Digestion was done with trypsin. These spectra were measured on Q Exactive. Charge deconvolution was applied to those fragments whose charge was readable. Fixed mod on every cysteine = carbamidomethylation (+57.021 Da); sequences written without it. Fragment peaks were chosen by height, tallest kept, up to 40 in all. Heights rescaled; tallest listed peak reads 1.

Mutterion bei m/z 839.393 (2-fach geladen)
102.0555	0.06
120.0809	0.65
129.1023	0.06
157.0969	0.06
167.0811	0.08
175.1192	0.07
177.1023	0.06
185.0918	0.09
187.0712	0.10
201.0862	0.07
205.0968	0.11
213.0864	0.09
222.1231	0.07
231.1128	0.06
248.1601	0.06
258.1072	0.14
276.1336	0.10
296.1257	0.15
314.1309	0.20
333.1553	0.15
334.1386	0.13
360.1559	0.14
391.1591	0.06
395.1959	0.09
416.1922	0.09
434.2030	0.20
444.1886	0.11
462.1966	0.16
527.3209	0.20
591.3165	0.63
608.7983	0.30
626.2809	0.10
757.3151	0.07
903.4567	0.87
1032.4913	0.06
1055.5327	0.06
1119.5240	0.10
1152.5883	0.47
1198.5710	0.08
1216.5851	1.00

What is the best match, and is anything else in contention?
AGFGEPSEPSQPVM(+15.99)TK, 0.99

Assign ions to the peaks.
immonium E (102.0555) | immonium F (120.0809) | y1-H2O (129.1023) | internal PS-CO (157.0969) | internal PS-H2O (167.0811) | internal GF-CO (177.1023) | internal PS (185.0918) | internal GE (187.0712) | internal GF (205.0968) | y2 (248.1601) | b3 (276.1336) | b4 (333.1553) | internal FGE (334.1386) | internal GFGE (391.1591) | y3 (395.1959) | a5 (434.2030) | b5-H2O (444.1886) | b5 (462.1966) | y5-CH4SO (527.3209) | y5 (591.3165) | y11++ (608.7983) | internal PSEPSQ (626.2809) | b8-H2O (757.3151) | y8 (903.4567) | y9 (1032.4913) | y10-CH4SO (1055.5327) | y10 (1119.5240) | y11-CH4SO (1152.5883) | y11-H2O (1198.5710) | y11 (1216.5851)

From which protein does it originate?
Titin isoform X1 (ttn.2, A0AC58GHF7), residues 19351 to 19366.

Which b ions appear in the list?
b3, b4 and b5.

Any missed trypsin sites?
Missed cleavages: none.